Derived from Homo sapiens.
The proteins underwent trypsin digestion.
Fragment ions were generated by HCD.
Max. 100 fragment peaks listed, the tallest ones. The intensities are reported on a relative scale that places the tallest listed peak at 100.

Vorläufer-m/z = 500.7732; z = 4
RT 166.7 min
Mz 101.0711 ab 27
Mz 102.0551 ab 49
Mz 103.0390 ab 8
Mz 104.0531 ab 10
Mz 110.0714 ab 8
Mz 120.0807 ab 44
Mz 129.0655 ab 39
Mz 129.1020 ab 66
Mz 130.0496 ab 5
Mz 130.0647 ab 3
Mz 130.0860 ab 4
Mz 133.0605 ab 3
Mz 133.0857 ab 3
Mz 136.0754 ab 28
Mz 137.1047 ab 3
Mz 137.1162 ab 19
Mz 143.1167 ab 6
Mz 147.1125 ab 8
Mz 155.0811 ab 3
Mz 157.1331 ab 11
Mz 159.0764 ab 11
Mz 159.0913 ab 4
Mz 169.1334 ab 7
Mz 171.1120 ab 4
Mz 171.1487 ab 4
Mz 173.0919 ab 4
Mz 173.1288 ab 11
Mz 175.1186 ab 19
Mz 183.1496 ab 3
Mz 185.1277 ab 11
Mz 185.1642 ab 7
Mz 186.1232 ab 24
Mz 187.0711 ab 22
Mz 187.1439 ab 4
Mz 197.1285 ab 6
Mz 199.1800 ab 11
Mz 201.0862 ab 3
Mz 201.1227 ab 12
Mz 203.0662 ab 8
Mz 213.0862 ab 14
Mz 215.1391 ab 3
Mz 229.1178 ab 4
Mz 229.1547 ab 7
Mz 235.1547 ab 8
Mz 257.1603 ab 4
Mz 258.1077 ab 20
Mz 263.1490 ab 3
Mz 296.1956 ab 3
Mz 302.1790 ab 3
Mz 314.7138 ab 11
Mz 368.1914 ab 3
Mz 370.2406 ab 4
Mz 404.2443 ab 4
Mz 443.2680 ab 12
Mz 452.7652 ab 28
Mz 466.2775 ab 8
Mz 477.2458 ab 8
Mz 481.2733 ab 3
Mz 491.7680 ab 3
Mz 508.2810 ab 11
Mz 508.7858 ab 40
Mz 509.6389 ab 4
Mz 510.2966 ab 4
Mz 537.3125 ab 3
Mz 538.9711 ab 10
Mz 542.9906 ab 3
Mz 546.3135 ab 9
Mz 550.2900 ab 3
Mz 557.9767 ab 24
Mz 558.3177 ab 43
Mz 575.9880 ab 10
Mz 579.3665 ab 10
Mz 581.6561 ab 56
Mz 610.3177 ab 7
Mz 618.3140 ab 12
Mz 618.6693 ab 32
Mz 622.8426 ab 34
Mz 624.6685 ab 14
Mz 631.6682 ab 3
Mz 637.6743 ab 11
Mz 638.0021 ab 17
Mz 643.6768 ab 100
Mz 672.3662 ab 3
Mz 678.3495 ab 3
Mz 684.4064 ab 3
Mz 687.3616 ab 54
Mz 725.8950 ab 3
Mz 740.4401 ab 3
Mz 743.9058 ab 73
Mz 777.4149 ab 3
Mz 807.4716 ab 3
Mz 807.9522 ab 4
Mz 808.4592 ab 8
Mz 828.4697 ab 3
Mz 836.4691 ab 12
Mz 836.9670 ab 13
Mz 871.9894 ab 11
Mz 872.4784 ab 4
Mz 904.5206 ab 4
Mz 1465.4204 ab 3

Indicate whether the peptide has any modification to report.
No, there is none to report.

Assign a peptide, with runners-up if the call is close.
AGEAGKLEEVMQELRALR
Confidence: firm

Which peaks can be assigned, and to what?
a2	101.0711
E immonium	102.0551
M immonium	104.0531
b2	129.0655
internal AL-CO	157.1331
internal GE-CO	159.0764
internal EA-CO	173.0919
y1	175.1186
internal AL	185.1277
internal GK	186.1232
internal GE	187.0711
internal EA	201.0862
internal EV-CO	201.1227
internal EV	229.1178
internal AGK	257.1603
b3	258.1077
y5++	314.7138
y7++	443.2680
y8++	508.7858
y13+++	538.9711
y14+++	557.9767
y9++	558.3177
y15+++	581.6561
b7-NH3	610.3177
y10++	622.8426
y16+++	624.6685
y17+++	643.6768
y11-H2O++	678.3495
y11++	687.3616
y6-NH3	740.4401
y12++	743.9058
y13++	807.9522
y13++ isotope	808.4592
y14++	836.4691
y14++ isotope	836.9670
y15++	871.9894

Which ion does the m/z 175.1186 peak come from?
At m/z 175.1186 the ion is y1, which denotes the last residue (R), charge 1+.